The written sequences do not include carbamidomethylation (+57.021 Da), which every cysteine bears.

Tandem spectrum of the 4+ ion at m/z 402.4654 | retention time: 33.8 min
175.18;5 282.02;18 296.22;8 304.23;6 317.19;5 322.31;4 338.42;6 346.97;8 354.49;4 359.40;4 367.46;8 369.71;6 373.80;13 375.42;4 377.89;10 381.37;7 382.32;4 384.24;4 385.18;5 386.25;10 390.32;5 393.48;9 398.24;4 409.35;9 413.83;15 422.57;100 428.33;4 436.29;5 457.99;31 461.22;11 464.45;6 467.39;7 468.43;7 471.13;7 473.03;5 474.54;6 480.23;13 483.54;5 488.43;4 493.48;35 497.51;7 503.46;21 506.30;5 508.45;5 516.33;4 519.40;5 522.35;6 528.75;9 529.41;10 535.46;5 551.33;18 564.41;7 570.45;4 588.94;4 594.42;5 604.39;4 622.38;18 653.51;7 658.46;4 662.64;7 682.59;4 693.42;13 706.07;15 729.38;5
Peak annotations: y1 +R at 175.18, y4 +ASG at 390.32, y8^2 at 422.57, y8^3 at 282.02, y9^2 +A at 457.99, y10^2 +A at 493.48, y11^2 +A at 528.75, b3 +SAH at 296.22, b4 +L at 409.35, b5 +A at 480.23, b6 +A at 551.33, b7 +A at 622.38, b8 +A at 693.42, b7-H2O at 604.39, y7^2 or b9-H2O^2 at 373.80
Candidate: SAHLAAAAAPAREASGR [0.99]
Modified residues: none; Elemental formula: C66H111N25O22; Theoretical neutral mass: 1605.8336 Da; Precursor mass error: -0.7 ppm; Matched intensity: 48%; Backbone bonds with an ion: 9 of 16; Organism: Pogona vitticeps

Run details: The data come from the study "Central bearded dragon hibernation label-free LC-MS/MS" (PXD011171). Organism of origin: Pogona vitticeps. Digestion of the proteins employed trypsin. The mass spectrometer was Orbitrap Fusion Lumos. Fragments were measured at unit resolution, so match them within 0.5 m/z.